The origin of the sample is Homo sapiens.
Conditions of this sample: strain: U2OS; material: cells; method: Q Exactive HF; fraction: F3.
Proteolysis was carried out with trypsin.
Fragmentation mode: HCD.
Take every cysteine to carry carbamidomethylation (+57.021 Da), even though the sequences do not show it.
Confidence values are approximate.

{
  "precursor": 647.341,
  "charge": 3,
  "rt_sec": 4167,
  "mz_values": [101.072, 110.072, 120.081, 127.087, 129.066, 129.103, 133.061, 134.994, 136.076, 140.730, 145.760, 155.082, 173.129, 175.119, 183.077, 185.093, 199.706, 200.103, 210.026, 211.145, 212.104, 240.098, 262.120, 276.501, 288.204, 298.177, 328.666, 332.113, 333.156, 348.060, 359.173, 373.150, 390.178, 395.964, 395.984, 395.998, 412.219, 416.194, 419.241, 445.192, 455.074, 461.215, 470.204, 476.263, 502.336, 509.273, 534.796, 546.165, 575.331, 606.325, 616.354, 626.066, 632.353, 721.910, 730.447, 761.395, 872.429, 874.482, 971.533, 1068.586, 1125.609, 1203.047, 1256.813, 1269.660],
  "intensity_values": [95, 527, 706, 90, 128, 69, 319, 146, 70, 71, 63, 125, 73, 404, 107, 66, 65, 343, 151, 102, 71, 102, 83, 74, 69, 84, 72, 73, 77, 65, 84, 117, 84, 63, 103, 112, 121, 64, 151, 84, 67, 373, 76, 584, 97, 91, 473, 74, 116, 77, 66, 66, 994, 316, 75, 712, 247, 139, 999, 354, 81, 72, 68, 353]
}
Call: AQGGFPLSGGPPLEGVGPFR (0.99)
Theoretical neutral mass: 1938.9952 Da
Backbone bonds with an ion: 13 of 19
Protein match: Ubiquitin carboxyl-terminal hydrolase 42 (USP42, Q9H9J4)
Protein's organism: Homo sapiens
Fragment matches:
* 101.072 = imm Q
* 120.081 = imm F
* 127.087 = internal GP-CO
* 155.082 = internal GP
* 175.119 = y1
* 183.077 = b2-NH3
* 200.103 = b2
* 211.145 = internal PL
* 212.104 = internal GGP
* 240.098 = b3-NH3
* 262.120 = internal GGF
* 298.177 = internal PLS
* 359.173 = internal GGFP
* 390.178 = internal QGGF
* 412.219 = internal PLSGG
* 419.241 = y3
* 461.215 = b5
* 476.263 = y4
* 509.273 = internal PLSGGP
* 534.796 = y10++
* 575.331 = y5
* 632.353 = y6
* 761.395 = y7
* 872.429 = b10
* 874.482 = y8
* 971.533 = y9
* 1068.586 = y10
* 1125.609 = y11
* 1269.660 = y13